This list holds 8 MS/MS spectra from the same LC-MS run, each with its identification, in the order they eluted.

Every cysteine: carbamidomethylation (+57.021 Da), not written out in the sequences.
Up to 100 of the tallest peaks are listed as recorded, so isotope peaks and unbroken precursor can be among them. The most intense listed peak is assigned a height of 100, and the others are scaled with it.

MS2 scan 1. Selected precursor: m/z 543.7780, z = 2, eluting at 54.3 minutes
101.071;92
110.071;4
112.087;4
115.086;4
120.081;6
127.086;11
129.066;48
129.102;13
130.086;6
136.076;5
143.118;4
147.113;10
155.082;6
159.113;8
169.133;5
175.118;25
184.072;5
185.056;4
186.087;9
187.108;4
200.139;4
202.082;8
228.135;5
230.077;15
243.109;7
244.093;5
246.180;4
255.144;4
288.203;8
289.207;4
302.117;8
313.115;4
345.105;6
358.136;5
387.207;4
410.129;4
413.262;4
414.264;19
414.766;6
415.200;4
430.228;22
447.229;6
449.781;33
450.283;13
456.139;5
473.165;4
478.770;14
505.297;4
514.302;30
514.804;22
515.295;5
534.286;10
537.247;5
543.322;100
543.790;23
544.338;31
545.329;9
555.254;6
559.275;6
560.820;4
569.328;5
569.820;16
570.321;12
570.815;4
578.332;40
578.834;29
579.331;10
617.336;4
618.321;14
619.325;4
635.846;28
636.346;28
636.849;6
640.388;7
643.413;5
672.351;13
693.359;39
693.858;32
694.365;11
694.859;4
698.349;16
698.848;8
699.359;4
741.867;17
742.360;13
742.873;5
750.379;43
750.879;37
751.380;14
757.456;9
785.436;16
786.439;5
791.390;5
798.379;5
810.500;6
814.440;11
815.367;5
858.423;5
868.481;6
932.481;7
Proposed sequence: GPM[+15.9949]IIEPGEK - 90%
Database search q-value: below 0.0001; Observed mass: 1085.541 Da
Ions assigned: 147.113 = y1+, 430.228 = y4+, 559.275 = y5+, 672.351 = y6+, 785.436 = y7+, 932.481 = y8+, 155.082 = b2+, 302.117 = b3+, 415.200 = b4+, 129.102 = y1-H2O+, 130.086 = y1-NH3+, 868.481 = y8-CH4SO+, 127.086 = a2+, 387.207 = a4+, 786.439 = y7+ M+1

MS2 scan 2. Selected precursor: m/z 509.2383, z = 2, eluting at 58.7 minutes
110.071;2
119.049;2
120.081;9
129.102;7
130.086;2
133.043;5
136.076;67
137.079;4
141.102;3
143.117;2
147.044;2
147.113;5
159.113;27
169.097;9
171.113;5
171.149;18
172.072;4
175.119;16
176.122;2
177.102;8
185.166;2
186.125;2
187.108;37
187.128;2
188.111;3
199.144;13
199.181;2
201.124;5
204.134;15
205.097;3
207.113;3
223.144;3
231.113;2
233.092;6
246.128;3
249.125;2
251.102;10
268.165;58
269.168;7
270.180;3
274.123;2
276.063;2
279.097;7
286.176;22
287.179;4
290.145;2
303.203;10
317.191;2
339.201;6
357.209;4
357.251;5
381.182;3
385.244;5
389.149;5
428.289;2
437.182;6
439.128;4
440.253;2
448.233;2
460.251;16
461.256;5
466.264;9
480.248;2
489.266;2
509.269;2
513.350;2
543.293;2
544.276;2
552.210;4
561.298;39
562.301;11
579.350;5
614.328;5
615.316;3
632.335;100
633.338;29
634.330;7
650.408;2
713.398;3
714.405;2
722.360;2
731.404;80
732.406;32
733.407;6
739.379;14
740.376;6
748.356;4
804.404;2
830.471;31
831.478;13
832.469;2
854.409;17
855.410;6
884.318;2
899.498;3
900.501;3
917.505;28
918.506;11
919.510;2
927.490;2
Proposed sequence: YDCLYVGK - 99%
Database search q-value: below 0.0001; Observed mass: 1016.462 Da
Ions assigned: 147.113 = y1+, 204.134 = y2+, 303.203 = y3+, 466.264 = y4+, 579.350 = y5+, 739.379 = y6+, 854.409 = y7+, 279.097 = b2+, 439.128 = b3+, 552.210 = b4+, 129.102 = y1-H2O+, 130.086 = y1-NH3+, 186.125 = y2-H2O+, 187.108 = y2-NH3+, 286.176 = y3-NH3+, 722.360 = y6-NH3+, 251.102 = a2+, 389.149 = internal DCL, 437.182 = internal CLY, 133.043 = imm C(cam), 136.076 = imm Y, 137.079 = imm Y M+1, 188.111 = y2-NH3+ M+1, 287.179 = y3-NH3+ M+1, 740.376 = y6+ M+1, 855.410 = y7+ M+1
Looks chimeric with: VSVVATGIDR, 2+, precursor 508.79. Ions: 175.119 = y1+, 290.145 = y2+, 385.244 = b4+, 460.251 = y4+, 561.298 = y5+, 632.335 = y6+, 731.404 = y7+, 830.471 = y8+, 917.505 = y9+

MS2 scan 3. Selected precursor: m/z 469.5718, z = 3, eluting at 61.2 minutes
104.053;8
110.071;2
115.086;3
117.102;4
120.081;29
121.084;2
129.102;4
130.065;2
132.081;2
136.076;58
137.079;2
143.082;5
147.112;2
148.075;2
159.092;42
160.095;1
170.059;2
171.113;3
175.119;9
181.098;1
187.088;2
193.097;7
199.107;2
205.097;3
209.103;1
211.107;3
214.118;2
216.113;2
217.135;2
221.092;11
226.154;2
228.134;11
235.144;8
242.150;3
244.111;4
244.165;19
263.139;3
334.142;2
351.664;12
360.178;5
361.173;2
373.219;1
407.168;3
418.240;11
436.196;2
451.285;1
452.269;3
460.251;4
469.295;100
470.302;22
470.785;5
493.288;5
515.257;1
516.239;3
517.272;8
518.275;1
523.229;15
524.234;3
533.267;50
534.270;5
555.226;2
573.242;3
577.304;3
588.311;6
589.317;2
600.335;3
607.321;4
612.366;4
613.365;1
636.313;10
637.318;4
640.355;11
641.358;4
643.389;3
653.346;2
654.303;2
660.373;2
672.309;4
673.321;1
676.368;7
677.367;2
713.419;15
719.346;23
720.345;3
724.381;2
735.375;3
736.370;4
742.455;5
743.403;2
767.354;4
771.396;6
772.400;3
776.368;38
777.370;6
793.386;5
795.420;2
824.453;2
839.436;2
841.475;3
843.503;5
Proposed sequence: ARPPAFMISCTR - 99%
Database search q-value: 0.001; Observed mass: 1405.694 Da
Ions assigned: 175.119 = y1+, 436.196 = y3+, 523.229 = y4+, 636.313 = y5+, 767.354 = y6+, 493.288 = b5+, 640.355 = b6+, 771.396 = b7+, 743.403 = a7+, 104.053 = imm M, 120.081 = imm F, 121.084 = imm F M+1, 524.234 = y4+ M+1, 637.318 = y5+ M+1, 641.358 = b6+ M+1, 772.400 = b7+ M+1
Looks chimeric with: YGWGEATR, 2+, precursor 470.22. Ions: 221.092 = b2+, 407.168 = b3+, 533.267 = y5+, 719.346 = y6+, 776.368 = y7+

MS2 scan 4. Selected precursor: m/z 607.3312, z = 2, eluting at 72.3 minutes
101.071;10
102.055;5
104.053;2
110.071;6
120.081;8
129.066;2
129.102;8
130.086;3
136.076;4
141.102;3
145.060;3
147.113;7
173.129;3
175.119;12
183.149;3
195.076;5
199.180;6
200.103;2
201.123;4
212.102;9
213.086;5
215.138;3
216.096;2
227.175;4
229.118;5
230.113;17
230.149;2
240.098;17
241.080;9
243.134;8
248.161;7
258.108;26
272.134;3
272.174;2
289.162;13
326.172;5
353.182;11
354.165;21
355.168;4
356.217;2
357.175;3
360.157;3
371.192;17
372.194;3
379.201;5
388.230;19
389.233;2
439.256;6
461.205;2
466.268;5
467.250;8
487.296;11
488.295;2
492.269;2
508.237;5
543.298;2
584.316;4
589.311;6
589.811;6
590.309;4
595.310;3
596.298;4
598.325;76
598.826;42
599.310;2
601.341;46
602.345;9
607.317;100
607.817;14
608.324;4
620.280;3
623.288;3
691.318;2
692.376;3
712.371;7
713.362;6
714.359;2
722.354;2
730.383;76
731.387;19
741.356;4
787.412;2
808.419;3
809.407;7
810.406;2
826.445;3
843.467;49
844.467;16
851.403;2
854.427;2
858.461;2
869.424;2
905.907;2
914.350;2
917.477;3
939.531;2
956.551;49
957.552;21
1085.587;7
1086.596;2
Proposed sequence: QELLENVVNR - 99%
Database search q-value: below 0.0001; Observed mass: 1212.648 Da
Ions assigned: 175.119 = y1+, 289.162 = y2+, 388.230 = y3+, 487.296 = y4+, 601.341 = y5+, 730.383 = y6+, 843.467 = y7+, 956.551 = y8+, 1085.587 = y9+, 543.298 = y9++, 258.108 = b2+, 371.192 = b3+, 272.134 = y2-NH3+, 584.316 = y5-NH3+, 712.371 = y6-H2O+, 713.362 = y6-NH3+, 939.531 = y8-NH3+, 240.098 = b2-H2O+, 241.080 = b2-NH3+, 353.182 = b3-H2O+, 354.165 = b3-NH3+, 466.268 = b4-H2O+, 467.250 = b4-NH3+, 595.310 = b5-H2O+, 808.419 = b7-H2O+, 809.407 = b7-NH3+, 101.071 = a1+, 230.113 = a2+, 598.325 = parent-H2O++, 199.180 = internal LL-CO, 215.138 = internal EL-CO, 227.175 = internal LL, 243.134 = internal EL, 356.217 = internal ELL, 357.175 = internal LEN, 102.055 = imm E, 355.168 = b3-NH3+ M+1, 372.194 = b3+ M+1, 389.233 = y3+ M+1, 488.295 = y4+ M+1, 598.826 = parent-H2O++ M+1, 602.345 = y5+ M+1, 731.387 = y6+ M+1, 810.406 = b7-NH3+ M+1, 844.467 = y7+ M+1, 957.552 = y8+ M+1, 1086.596 = y9+ M+1

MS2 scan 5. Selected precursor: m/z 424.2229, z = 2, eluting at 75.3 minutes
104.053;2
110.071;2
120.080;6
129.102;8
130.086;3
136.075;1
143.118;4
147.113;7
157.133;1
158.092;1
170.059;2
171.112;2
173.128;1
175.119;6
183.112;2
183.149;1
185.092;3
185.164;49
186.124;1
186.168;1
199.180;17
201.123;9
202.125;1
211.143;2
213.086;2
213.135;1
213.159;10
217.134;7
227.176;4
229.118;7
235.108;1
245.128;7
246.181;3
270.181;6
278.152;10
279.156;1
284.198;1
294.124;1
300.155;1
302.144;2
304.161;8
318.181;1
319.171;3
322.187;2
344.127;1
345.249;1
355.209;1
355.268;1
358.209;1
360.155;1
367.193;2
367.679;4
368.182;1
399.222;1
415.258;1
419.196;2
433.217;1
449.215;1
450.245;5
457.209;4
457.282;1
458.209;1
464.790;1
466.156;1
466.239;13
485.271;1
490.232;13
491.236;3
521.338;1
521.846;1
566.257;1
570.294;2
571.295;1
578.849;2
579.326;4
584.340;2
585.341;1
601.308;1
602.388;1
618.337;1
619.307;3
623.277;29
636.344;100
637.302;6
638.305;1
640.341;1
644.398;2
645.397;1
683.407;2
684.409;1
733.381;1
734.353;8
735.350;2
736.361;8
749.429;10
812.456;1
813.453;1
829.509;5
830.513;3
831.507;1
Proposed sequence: IPFPDMK - 90%
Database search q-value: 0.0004; Observed mass: 846.431 Da
Ions assigned: 147.113 = y1+, 278.152 = y2+, 490.232 = y4+, 637.302 = y5+, 734.353 = y6+, 367.679 = y6++, 211.143 = b2+, 358.209 = b3+, 570.294 = b5+, 129.102 = y1-H2O+, 130.086 = y1-NH3+, 183.149 = a2+, 104.053 = imm M, 120.080 = imm F, 279.156 = y2+ M+1, 368.182 = y6++ M+1, 491.236 = y4+ M+1, 571.295 = b5+ M+1, 638.305 = y5+ M+1, 735.350 = y6+ M+1

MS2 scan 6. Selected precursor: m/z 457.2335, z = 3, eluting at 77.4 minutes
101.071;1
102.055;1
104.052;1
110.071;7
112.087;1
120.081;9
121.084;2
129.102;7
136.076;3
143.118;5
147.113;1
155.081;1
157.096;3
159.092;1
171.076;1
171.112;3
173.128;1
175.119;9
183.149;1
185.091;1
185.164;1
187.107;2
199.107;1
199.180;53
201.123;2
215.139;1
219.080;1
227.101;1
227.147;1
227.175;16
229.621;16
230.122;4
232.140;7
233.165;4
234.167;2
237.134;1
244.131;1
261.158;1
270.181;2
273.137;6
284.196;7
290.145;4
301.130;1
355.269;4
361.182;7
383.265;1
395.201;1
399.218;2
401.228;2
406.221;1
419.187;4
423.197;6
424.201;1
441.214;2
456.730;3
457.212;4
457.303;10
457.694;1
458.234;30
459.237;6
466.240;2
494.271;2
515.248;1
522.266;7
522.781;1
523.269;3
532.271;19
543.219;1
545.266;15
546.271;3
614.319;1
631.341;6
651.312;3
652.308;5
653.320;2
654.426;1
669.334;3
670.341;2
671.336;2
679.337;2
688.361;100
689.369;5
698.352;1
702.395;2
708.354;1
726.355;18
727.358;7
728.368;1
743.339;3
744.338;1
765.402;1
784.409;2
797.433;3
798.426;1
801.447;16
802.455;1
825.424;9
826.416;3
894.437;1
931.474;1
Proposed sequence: DGLHVFGVSPEGR - 99%
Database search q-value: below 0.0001; Observed mass: 1368.679 Da
Ions assigned: 175.119 = y1+, 232.140 = y2+, 361.182 = y3+, 229.621 = y4++, 545.266 = y5+, 273.137 = y5++, 423.197 = b4+, 522.266 = b5+, 669.334 = b6+, 726.355 = b7+, 825.424 = b8+, 894.437 = b9-H2O+, 395.201 = a4+, 494.271 = a5+, 797.433 = a8+, 244.131 = internal GVS, 102.055 = imm E, 110.071 = imm H, 112.087 = imm R-NH3, 120.081 = imm F, 121.084 = imm F M+1, 230.122 = y4++ M+1, 424.201 = b4+ M+1, 523.269 = b5+ M+1, 546.271 = y5+ M+1, 670.341 = b6+ M+1, 727.358 = b7+ M+1
Looks chimeric with: LLGVLEDR, 2+, precursor 457.77. Ions: 227.175 = b2+, 284.196 = b3+, 290.145 = y2+, 383.265 = b4+, 419.187 = y3+, 532.271 = y4+, 631.341 = y5+, 688.361 = y6+, 801.447 = y7+

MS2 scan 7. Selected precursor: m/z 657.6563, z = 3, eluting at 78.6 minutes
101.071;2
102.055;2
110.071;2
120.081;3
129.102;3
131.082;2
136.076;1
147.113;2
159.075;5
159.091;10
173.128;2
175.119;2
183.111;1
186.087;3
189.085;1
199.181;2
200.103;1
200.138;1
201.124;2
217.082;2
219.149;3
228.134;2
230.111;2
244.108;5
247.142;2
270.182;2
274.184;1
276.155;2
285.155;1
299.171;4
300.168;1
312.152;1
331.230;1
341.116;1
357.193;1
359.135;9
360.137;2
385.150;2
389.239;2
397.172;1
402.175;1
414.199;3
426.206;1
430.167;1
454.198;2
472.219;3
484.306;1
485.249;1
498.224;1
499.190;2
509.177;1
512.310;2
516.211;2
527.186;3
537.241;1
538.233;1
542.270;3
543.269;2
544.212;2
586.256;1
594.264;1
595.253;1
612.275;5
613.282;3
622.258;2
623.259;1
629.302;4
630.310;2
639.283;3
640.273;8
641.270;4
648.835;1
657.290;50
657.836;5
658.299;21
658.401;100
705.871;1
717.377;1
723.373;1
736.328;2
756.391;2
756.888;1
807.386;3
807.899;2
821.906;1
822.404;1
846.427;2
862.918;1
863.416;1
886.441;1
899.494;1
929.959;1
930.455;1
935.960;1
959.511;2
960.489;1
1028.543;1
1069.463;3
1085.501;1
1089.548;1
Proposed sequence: TGAQAMDHTVLACFHIAK - 99%
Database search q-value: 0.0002; Observed mass: 1969.947 Da
Ions assigned: 147.113 = y1+, 331.230 = y3+, 846.427 = y7+, 959.511 = y8+, 648.835 = y11++, 807.386 = y14++, 159.075 = b2+, 230.111 = b3+, 129.102 = y1-H2O+, 200.138 = y2-H2O+, 201.124 = y2-NH3+, 862.918 = y15-NH3++, 498.224 = b10-NH3++, 131.082 = a2+, 101.071 = imm Q, 110.071 = imm H, 120.081 = imm F, 863.416 = y15-NH3++ M+1

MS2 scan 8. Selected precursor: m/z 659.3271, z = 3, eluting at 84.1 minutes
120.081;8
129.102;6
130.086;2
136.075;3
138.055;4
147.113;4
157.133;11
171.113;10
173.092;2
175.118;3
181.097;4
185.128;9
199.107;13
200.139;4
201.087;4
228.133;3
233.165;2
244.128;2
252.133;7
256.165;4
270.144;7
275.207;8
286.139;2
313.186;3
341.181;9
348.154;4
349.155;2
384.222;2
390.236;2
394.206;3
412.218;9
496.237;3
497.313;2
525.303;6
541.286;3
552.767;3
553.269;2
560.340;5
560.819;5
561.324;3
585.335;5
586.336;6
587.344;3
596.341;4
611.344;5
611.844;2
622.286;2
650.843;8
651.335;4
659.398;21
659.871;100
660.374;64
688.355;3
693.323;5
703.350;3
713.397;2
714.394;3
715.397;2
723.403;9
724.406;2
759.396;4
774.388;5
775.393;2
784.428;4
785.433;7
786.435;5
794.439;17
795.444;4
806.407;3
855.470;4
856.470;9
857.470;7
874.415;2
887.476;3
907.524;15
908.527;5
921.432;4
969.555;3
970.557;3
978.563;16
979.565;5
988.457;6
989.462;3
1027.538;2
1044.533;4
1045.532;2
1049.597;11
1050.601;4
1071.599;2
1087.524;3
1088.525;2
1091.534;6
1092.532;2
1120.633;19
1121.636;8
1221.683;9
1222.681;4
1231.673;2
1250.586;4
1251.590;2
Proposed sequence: ALAANGDIYVNDAFSAAHR - 99%
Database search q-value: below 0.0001; Observed mass: 1974.959 Da
Ions assigned: 175.118 = y1+, 541.286 = y5+, 688.355 = y6+, 759.396 = y7+, 874.415 = y8+, 988.457 = y9+, 1087.524 = y10+, 1250.586 = y11+, 185.128 = b2+, 256.165 = b3+, 157.133 = a2+, 120.081 = imm F, 136.075 = imm Y, 989.462 = y9+ M+1, 1088.525 = y10+ M+1, 1251.590 = y11+ M+1
Looks chimeric with: EAFLAAQPELAR, 2+, precursor 658.35. Ions: 201.087 = b2+, 348.154 = b3+, 585.335 = y5+, 713.397 = y6+, 784.428 = y7+, 855.470 = y8+

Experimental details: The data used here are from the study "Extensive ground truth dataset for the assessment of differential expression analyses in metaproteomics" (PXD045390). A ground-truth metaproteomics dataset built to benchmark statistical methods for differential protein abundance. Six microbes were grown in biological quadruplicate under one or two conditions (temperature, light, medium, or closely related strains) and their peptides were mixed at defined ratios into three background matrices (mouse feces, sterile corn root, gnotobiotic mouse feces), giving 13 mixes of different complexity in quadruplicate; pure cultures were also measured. Digestion enzyme: trypsin. The mass spectrometer used was Orbitrap Exploris 480, with HCD as the fragmentation method.